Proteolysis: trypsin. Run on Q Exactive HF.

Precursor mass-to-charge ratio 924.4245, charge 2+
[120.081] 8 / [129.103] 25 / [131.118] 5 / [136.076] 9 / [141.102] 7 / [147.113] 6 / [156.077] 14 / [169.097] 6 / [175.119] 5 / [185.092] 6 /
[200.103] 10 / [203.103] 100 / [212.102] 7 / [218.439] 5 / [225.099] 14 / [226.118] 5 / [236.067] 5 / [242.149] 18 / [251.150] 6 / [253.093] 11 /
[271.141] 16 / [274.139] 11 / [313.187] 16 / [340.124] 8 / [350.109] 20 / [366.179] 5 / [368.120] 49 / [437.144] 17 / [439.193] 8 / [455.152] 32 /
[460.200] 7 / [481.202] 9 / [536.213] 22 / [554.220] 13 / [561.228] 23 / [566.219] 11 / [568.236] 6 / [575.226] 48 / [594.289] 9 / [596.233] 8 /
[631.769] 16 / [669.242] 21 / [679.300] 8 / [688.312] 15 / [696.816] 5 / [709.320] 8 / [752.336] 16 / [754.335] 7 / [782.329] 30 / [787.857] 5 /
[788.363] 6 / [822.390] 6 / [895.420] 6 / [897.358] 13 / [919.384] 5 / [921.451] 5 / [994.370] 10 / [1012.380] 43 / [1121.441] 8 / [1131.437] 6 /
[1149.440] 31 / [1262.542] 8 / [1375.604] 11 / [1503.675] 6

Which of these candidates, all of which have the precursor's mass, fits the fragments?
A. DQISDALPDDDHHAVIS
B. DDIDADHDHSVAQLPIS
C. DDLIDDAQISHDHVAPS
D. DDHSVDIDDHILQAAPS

Choice D, DDHSVDIDDHILQAAPS. Matches among the b and y ions: 0 for A, 0 for B, 3 for C and 18 for D.

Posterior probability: 99%
Matched peaks:
203.103	y2
368.120	b3
575.226	b10(2+)
1012.380	b9
455.152	b4
1149.440	b10
782.329	b7
536.213	b5-H2O
669.242	b6
350.109	b3-H2O
242.149	int. LQ
437.144	b4-H2O
313.187	int. LQA
271.141	int. QAA
631.769	b11(2+)
752.336	b13(2+)
688.312	b12(2+)
225.099	int. HS
554.220	b5
897.358	b8
566.219	b10-H2O(2+)
253.093	int. DH
274.139	y3
1375.604	b12
200.103	int. QA
994.370	b9-H2O
481.202	int. IDDH
340.124	a3
1262.542	b11
679.300	b12-H2O(2+)
439.193	int. DHSV
141.102	int. AP-CO
754.335	a7
788.363	b14(2+) 13C
1503.675	b13
169.097	int. AP
185.092	y2-H2O
1131.437	b10-H2O
251.150	int. HI
787.857	b14(2+)
366.179	int. DHI